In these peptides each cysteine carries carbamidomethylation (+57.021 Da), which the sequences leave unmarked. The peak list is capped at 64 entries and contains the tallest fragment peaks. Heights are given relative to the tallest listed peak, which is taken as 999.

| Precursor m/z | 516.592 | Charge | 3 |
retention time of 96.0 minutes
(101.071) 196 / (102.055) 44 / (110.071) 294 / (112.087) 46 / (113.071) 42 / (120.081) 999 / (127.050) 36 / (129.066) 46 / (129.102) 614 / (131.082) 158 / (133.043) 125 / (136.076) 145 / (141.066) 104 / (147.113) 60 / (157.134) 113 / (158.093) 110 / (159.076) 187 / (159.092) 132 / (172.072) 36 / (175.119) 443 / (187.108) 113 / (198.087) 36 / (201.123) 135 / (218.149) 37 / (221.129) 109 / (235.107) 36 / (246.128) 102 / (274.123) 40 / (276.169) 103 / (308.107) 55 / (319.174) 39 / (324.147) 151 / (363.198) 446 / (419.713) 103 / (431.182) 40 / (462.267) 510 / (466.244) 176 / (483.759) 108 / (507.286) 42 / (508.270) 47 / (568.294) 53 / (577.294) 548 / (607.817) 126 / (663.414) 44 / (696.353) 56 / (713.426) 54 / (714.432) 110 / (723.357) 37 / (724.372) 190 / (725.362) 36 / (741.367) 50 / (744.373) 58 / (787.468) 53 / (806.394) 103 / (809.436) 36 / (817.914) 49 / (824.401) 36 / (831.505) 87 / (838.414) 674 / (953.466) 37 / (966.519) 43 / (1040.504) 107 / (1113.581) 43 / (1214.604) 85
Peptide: LAWHSAGTFDVSSR(me) [0.40] / none of these [0.60]
Precursor neutral mass: 1546.754 Da
Ions assigned: y2 (276.169), y3 (363.198), y4 (462.267), y5 (577.294), y6 (724.372), y9 (953.466), y10 (1040.504), b4 (508.270), b7 (723.357), b8 (824.401), b8-H2O (806.394), a2 (157.134), int AG-CO (101.071), int AG (129.066), int SA-CO (131.082), int SA-H2O (141.066), int SA (159.076), int VS (187.108), int WH (324.147), Imm-H (110.071), Imm-F (120.081), Imm-W (159.092)

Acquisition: The protein sample was treated with trypsin for digestion. For these measurements the instrument was Q Exactive.